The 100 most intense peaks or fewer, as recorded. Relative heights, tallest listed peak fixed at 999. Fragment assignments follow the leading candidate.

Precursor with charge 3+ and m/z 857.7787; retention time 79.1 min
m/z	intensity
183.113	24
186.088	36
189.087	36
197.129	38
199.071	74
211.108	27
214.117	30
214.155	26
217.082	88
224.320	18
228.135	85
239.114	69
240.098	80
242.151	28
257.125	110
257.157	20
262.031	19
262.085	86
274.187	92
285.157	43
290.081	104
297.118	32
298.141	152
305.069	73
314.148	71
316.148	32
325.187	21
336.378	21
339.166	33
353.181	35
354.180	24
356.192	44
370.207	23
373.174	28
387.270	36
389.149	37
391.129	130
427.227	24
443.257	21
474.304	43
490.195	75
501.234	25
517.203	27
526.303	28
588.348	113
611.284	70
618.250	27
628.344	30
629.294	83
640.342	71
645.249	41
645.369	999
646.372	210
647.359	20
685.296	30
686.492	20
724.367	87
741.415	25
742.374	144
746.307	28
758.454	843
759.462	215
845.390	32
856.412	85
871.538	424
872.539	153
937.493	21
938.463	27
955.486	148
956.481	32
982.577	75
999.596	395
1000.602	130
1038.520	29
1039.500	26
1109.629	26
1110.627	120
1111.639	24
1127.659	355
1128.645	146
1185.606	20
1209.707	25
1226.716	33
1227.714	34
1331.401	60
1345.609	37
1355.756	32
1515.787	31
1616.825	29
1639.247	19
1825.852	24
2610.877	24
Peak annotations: 274.187: y2 +VR, 387.270: y3 +L, 474.304: y4 +S, 588.348: y5 +N, 645.369: y6 +G, 758.454: y7 +L, 871.538: y8 +L, 999.596: y9 +Q, 1127.659: y10 +Q, 1226.716: y11 +V, 1355.756: y12 +E, 1515.787: y13 +C[+57.0215], 1616.825: y14 +T, 217.082: b2 +DT, 316.148: b3 +V, 373.174: b4 +G, 501.234: b5 +Q, 629.294: b6 +Q, 742.374: b7 +I, 955.486: b9 +NV, 1345.609: b12 +TC[+57.0215]E, 257.157: y2-17, 628.344: y6-17, 741.415: y7-17, 982.577: y9-17, 1109.629: y10-18, 1110.627: y10-17, 1209.707: y11-17, 199.071: b2-18, 298.141: b3-18, 611.284: b6-18, 724.367: b7-18, 938.463: b9-17, 1038.520: b10-18, 1039.500: b10-17, 189.087: a2, 186.088: int GQ, 214.117: int NV, 214.155: int QI-28, 228.135: int IN, 242.151: int QI, 257.125: int QQ, 262.085: int TC[+57.0215], 285.157: int VGQ, 290.081: int C[+57.0215]E, 314.148: int GQQ, 356.192: int QIN, 370.207: int QQI, 389.149: int C[+57.0215]EV, 391.129: int TC[+57.0215]E, 427.227: int GQQI, 490.195: int VTC[+57.0215]E, 646.372: y6 iso1, 759.462: y7 iso1, 872.539: y8 iso1, 956.481: b9 iso1, 1000.602: y9 iso1, 1111.639: y10-17 iso1, 1227.714: y11 iso1
Assignment: DTVGQQINVTC[+57.0215]EVQQLLGNSLVR
Conf.: 99%
Calculated monoisotopic mass: 2570.3122 Da | Error: +0.8 ppm | Matched intensity: 84% | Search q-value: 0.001

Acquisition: Digest: trypsin. Acquisition: HCD on Q Exactive HF.